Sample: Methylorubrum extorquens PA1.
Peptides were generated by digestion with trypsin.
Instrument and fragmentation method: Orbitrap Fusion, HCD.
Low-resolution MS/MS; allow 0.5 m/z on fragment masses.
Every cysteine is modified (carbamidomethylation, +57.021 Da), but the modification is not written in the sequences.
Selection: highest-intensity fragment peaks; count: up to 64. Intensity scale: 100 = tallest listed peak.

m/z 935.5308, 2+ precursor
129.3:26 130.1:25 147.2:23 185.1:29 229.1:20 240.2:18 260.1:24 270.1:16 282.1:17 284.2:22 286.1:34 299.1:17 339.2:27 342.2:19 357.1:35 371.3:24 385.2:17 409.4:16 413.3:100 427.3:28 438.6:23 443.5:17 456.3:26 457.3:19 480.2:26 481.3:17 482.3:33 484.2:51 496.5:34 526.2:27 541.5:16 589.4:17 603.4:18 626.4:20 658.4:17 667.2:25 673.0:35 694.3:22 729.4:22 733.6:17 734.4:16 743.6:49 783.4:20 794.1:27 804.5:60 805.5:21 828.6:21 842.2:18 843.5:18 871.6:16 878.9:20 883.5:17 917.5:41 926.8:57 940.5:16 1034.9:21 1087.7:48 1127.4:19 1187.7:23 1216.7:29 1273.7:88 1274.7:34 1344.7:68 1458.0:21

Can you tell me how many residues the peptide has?
Number of residues: 18.

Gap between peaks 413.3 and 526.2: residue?
The spacing of 112.9 matches leucine or isoleucine (L/I), whose residue mass is 113.1.

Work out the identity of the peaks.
[(147.2, "y1+"), (185.1, "b2+"), (260.1, "y2+"), (284.2, "b3+"), (385.2, "a4+"), (413.3, "b4+"), (526.2, "b5+"), (589.4, "y5+"), (626.4, "a7+"), (673.0, "y13++"), (729.4, "y14++"), (783.4, "b8+"), (794.1, "y15++"), (804.5, "y7+"), (805.5, "y7+ isotope"), (843.5, "y16++"), (917.5, "y8+"), (926.8, "p-H2O++"), (1087.7, "y10+"), (1216.7, "y11+"), (1273.7, "y12+"), (1274.7, "y12+ isotope"), (1344.7, "y13+"), (1458.0, "y14+")]

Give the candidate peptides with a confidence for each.
IAVELAGEGLISKEEAIK
ID confidence: confident, 99%
Also possible: none in contention